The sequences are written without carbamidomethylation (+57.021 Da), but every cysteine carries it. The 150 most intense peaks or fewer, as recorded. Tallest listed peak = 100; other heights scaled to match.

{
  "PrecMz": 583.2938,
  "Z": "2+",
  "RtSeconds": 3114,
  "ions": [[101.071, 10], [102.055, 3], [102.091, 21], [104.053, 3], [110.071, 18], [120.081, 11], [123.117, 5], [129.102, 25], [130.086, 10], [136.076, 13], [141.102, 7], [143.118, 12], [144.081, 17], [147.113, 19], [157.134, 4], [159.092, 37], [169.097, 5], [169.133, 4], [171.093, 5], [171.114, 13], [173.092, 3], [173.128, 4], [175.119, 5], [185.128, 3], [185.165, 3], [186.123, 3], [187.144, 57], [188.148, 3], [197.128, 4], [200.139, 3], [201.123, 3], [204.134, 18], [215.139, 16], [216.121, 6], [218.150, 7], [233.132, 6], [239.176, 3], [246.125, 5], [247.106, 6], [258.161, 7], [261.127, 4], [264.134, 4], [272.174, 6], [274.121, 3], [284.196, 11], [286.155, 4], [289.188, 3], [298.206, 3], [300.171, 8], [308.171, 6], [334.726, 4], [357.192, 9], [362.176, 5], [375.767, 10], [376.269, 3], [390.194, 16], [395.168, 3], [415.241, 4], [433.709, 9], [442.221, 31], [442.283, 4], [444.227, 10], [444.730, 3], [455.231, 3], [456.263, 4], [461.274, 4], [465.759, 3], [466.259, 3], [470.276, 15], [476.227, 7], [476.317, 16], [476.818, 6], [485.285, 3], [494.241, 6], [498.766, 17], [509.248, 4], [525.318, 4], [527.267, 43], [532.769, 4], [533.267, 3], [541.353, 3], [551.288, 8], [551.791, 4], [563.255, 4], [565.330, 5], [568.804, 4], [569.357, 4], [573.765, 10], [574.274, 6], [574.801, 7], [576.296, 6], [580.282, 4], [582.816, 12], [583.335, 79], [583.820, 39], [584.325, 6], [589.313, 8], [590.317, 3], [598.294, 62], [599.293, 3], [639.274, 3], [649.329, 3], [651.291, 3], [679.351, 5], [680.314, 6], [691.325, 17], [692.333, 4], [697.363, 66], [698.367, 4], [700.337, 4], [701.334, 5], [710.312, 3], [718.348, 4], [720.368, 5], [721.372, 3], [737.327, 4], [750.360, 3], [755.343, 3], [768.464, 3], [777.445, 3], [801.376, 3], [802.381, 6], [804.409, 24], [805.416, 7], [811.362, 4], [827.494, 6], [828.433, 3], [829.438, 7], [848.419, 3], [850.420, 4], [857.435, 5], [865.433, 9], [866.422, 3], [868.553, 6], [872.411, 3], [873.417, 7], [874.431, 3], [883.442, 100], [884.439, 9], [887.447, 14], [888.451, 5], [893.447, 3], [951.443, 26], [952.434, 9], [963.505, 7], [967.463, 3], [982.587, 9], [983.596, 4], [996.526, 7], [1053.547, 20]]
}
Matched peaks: 104.053 is imm(M), 129.102 is y1-H2O, 130.086 is y1-NH3, 147.113 is y1, 187.144 is a2, 188.148 is a2 isotope, 197.128 is b2-H2O, 200.139 is y2-H2O, 201.123 is y2-NH3, 215.139 is b2, 218.150 is y2, 289.188 is y3, 362.176 is b3, 444.227 is y9-CH4SO++, 444.730 is y9-CH4SO++ isotope, 461.274 is y5, 476.227 is y9++, 532.769 is y10++, 533.267 is y10++ isotope, 576.296 is y6, 691.325 is y7, 692.333 is y7 isotope, 804.409 is y8, 805.416 is y8 isotope, 884.439 is b9-CH4SO, 887.447 is y9-CH4SO, 888.451 is y9-CH4SO isotope, 951.443 is y9
Shortlist:
* TLM(+15.99)LDDATAAK: 99%
Modifications: oxidation on M3; Elemental formula: C48H84N12O19S; Theoretical neutral mass: 1164.5696 Da; Intensity explained: 20%; Cleavages seen: 9 of 10; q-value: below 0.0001; Measured neutral mass: 1164.573 Da
Another precursor seems to contribute: LGIWVAHGEGK/2 at m/z 583.82, with 171.114 is b2, 204.134 is y2, 284.196 is b3, 470.276 is b4, 598.294 is y6, 697.363 is y7, 777.445 is b7, 883.442 is y8, 963.505 is b9, 996.526 is y9, 1053.547 is y10

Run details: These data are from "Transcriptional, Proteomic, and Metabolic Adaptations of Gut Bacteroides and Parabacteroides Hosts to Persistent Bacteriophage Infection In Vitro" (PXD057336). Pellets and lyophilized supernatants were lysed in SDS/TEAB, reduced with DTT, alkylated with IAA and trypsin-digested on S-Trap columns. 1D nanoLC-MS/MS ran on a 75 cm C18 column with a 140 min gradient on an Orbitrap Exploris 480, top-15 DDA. Proteolytic enzyme: trypsin. MS2 spectra: HCD, acquired on Orbitrap Exploris 480.